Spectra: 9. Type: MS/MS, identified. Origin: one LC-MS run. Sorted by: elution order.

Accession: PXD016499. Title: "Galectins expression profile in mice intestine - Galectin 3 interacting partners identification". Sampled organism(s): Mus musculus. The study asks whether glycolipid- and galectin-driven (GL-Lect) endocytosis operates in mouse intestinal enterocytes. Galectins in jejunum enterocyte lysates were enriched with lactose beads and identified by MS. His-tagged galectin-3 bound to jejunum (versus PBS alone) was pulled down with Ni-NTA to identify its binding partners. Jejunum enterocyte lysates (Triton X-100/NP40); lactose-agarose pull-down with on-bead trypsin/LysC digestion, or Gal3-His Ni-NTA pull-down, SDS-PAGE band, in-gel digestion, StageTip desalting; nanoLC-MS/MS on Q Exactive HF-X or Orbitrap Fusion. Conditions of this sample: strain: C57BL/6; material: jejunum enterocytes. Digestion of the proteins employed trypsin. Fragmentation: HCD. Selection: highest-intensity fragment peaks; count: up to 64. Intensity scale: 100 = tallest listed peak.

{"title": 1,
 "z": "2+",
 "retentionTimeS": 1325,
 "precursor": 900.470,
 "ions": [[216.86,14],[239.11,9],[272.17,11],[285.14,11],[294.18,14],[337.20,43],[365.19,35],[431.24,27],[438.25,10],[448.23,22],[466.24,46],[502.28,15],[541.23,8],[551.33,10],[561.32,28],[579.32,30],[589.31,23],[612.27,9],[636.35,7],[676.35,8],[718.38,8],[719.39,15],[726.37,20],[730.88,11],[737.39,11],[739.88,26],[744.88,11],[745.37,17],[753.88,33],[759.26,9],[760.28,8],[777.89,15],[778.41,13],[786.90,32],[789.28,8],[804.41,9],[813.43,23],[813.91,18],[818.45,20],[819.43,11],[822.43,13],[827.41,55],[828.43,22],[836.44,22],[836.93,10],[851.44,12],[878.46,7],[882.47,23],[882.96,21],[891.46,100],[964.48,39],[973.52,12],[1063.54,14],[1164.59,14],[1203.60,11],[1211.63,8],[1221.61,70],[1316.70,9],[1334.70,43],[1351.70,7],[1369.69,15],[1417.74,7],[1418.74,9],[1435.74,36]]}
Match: VGAHTLGTVHTHSAHFK
Confidence: confident
Peak labels: int(HT) 239.11; int(HF) 285.14; y2 294.18; a4 337.20; b4 365.19; y3 431.24; a5 438.25; b5-H2O 448.23; b5 466.24; y4 502.28; b6-H2O 561.32; b6 579.32; y5 589.31; b7 636.35; b14-H2O++ 676.35; y13++ 718.38; b8-H2O 719.39; y6 726.37; b8 737.39; b15-H2O++ 744.88; b15++ 753.88; y14++ 786.90; y15-H2O++ 813.43; y15-NH3++ 813.91; b9-H2O 818.45; y7 827.41; precursor-H2O++ 891.46; y8 964.48; b10 973.52; y9 1063.54; y10 1164.59; y11-H2O 1203.60; b12 1211.63; y11 1221.61; y12-H2O 1316.70; y12 1334.70; b14-H2O 1351.70; b14 1369.69; y13-H2O 1417.74; y13-H2O 13C 1418.74; y13 1435.74

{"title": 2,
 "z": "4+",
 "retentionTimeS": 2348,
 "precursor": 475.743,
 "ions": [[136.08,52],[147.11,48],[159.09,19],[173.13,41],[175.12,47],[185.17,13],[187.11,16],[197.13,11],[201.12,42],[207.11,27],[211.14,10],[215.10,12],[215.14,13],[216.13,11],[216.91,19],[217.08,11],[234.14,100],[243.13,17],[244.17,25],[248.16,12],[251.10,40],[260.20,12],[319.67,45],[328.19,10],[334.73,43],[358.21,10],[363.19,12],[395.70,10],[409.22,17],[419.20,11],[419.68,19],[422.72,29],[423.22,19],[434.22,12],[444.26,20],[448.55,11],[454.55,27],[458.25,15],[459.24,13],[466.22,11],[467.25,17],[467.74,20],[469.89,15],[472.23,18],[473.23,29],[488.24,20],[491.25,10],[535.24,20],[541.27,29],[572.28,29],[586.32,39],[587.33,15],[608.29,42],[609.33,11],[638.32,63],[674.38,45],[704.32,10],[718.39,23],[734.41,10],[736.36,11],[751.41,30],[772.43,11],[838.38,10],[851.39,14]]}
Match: RLTFC(+57.02)HQGSAGVLDNPK
Confidence: probable
Peak labels: y1 147.11; y2 244.17; y3 358.21; b7++ 472.23; y4 473.23; y5 586.32; b11++ 608.29

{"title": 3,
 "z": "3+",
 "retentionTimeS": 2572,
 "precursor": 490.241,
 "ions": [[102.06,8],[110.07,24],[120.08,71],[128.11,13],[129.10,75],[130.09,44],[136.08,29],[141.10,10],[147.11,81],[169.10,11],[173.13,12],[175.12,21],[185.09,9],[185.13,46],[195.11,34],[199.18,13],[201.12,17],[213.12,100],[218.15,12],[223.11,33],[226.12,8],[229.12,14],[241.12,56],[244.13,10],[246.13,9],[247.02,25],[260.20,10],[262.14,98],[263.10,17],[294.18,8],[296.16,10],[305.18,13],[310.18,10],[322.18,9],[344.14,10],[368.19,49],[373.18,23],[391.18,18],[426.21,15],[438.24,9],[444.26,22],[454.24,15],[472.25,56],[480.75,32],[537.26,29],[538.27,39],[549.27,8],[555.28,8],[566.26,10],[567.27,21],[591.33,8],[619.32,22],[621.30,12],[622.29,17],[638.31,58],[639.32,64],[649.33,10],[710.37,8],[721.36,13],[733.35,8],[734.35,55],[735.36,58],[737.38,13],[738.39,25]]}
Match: SREVFDPAEQYK
Confidence: confident
Peak labels: E immonium 102.06; F immonium 120.08; y1-H2O 129.10; y1-NH3 130.09; Y immonium 136.08; y1 147.11; y2 310.18; y6++ 368.19; b3 373.18; y3 438.24; a4 444.26; b4-H2O 454.24; b4 472.25; y4-H2O 549.27; y4 567.27; b5 619.32; y5 638.31; b6 734.35; y6 735.36

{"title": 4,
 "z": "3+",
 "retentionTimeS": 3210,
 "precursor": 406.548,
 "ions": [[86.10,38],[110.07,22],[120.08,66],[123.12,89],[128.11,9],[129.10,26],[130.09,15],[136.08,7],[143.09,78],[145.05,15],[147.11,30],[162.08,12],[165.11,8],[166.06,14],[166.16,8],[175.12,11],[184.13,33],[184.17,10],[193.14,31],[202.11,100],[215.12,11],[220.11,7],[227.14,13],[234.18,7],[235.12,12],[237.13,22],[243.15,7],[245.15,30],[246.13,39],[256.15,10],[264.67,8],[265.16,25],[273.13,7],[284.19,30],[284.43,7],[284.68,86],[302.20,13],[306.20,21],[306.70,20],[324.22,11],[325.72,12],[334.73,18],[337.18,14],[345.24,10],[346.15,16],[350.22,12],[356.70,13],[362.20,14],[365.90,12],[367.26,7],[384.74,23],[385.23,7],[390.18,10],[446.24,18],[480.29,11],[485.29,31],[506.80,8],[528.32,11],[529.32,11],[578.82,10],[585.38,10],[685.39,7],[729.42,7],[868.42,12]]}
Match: LVHPDFFSQK
Confidence: probable
Peak labels: L/I immonium 86.10; H immonium 110.07; F immonium 120.08; y1-H2O 129.10; y1-NH3 130.09; y1 147.11; y4-H2O++ 246.13; b3 350.22; y3 362.20; y7 868.42

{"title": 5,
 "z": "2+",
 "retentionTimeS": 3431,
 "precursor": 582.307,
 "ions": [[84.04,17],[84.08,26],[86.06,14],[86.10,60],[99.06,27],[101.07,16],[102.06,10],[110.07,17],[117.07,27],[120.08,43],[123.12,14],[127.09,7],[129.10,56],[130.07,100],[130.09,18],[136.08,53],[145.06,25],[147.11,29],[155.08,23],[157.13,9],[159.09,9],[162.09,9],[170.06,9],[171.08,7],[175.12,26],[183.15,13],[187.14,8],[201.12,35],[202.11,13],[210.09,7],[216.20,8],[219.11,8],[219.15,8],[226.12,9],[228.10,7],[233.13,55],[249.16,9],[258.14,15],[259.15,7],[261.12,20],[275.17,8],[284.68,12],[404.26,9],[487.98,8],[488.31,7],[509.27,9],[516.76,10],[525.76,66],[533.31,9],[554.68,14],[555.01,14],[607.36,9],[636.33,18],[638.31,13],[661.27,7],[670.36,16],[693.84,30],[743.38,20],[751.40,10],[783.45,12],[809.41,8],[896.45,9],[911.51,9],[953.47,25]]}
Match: LPGSSDSVVFR
Confidence: confident
Peak labels: L/I immonium 86.10; F immonium 120.08; y1 175.12; a2 183.15; y10-H2O++ 516.76; y10++ 525.76; y5 607.36; y7 809.41; y8 896.45; y9 953.47

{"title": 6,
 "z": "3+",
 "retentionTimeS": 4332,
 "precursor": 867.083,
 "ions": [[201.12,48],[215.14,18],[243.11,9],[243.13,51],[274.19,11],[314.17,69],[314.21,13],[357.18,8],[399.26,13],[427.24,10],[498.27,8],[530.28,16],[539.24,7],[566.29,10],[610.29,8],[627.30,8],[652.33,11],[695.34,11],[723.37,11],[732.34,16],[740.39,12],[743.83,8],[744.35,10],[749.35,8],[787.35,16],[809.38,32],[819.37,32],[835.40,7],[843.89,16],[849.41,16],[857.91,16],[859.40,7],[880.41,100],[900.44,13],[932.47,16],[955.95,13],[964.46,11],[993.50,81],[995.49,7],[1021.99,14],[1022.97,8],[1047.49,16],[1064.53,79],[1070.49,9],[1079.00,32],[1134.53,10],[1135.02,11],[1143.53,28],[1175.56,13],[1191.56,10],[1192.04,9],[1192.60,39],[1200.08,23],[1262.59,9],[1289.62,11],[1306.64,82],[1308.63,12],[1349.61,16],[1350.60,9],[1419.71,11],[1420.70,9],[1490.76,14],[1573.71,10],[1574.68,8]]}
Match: SLLENDQLLSHSSQDLSSDAFHR
Confidence: confident
Peak labels: b2 201.12; b3 314.21; int(LEN) 357.18; y4 530.28; y5-H2O 627.30; y6 732.34; y13++ 743.83; y14++ 787.35; y7 819.37; y15-NH3++ 835.40; y15++ 843.89; y16++ 900.44; y8 932.47; y17-NH3++ 955.95; y17++ 964.46; y18++ 1021.99; y9 1047.49; y19-NH3++ 1070.49; y19++ 1079.00; y20-H2O++ 1134.53; y20-NH3++ 1135.02; y20++ 1143.53; y10 1175.56; y21-NH3++ 1191.56; y21++ 1200.08; y11 1262.59; y12 1349.61; y14 1573.71
Probably mixed in: IEAINQAIANEYEVR [z=2] - b2 243.13; y2 274.19; b3 314.17; y4 566.29; y5 695.34; b7 740.39; y6 809.38; y7 880.41; y8 993.50; y9 1064.53; y10 1192.60; y11 1306.64; y13 1490.76

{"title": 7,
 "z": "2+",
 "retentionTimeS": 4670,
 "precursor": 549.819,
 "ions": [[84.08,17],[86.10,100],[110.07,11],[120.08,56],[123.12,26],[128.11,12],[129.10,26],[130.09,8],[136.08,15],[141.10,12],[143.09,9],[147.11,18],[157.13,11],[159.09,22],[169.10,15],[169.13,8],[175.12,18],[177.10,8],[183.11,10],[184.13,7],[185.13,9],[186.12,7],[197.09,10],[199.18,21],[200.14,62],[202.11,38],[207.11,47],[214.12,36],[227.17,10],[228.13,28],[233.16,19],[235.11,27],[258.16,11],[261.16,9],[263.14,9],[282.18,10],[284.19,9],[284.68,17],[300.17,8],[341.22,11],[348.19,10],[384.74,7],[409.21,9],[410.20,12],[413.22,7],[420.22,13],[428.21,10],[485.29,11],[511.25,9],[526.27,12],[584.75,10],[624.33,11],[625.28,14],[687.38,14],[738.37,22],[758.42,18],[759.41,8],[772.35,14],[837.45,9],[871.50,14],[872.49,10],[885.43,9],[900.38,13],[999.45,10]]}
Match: NLLAGPIWSK
Confidence: confident
Peak labels: K-NH3 immonium 84.08; L/I immonium 86.10; y1-H2O 129.10; y1-NH3 130.09; y1 147.11; W immonium 159.09; a2 200.14; b2 228.13; b3 341.22; y3 420.22; y6 687.38; y7 758.42; y8 871.50

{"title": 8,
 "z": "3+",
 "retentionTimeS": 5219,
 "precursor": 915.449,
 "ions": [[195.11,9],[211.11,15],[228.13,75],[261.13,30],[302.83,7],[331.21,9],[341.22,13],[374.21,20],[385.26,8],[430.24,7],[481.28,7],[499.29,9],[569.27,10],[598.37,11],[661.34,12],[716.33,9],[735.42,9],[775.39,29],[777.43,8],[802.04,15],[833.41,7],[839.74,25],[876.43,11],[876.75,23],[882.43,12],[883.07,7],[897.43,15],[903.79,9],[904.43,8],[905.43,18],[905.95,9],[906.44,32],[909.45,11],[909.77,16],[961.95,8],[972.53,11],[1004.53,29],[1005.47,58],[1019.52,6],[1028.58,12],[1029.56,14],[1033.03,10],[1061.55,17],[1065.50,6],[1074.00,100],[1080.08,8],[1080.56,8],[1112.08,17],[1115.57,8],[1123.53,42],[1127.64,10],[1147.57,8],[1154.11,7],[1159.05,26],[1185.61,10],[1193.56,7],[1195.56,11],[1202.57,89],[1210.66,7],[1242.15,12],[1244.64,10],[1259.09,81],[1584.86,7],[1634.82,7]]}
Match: VQISAVHSEEDIDRC(+57.02)VEAFVEVGR
Confidence: confident
Peak labels: b2-NH3 211.11; b2 228.13; y3 331.21; b3 341.22; b5-H2O 481.28; b5 499.29; b6 598.37; y11++ 661.34; b7 735.42; y13++ 775.39; y7 777.43; y21+++ 802.04; y22+++ 839.74; y23+++ 882.43; y15++ 897.43; precursor-H2O+++ 909.45; precursor-NH3+++ 909.77; y16++ 961.95; y17++ 1005.47; y18-NH3++ 1065.50; y18++ 1074.00; y19++ 1123.53; y10-H2O 1147.57; y20++ 1159.05; y21-H2O++ 1193.56; b11 1195.56; y21++ 1202.57; y22++ 1259.09
Probably mixed in: IM(+15.99)LFTGGPPTQGPGM(+15.99)VVGDELKTPIR [z=3] - b2 261.13; b3 374.21; y3 385.26; y9 1028.58; y15 1584.86

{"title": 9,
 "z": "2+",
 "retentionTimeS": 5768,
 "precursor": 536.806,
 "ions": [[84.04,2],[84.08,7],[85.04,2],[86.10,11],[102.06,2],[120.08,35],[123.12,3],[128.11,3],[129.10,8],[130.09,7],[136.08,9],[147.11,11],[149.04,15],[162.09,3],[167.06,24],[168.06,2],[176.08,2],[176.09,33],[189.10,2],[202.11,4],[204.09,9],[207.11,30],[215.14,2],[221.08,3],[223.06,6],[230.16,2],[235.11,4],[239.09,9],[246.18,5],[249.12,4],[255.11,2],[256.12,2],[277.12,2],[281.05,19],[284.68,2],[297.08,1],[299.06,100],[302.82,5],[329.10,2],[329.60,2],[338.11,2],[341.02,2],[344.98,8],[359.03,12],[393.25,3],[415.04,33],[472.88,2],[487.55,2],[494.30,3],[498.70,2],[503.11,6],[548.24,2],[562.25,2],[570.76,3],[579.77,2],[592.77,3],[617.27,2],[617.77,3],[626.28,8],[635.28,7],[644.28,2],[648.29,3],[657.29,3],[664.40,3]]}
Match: KPEPLDFVK
Confidence: probable
Peak labels: E-H2O immonium 84.04; K-NH3 immonium 84.08; L/I immonium 86.10; E immonium 102.06; F immonium 120.08; y1-H2O 129.10; y1-NH3 130.09; y1 147.11; y2 246.18; y3 393.25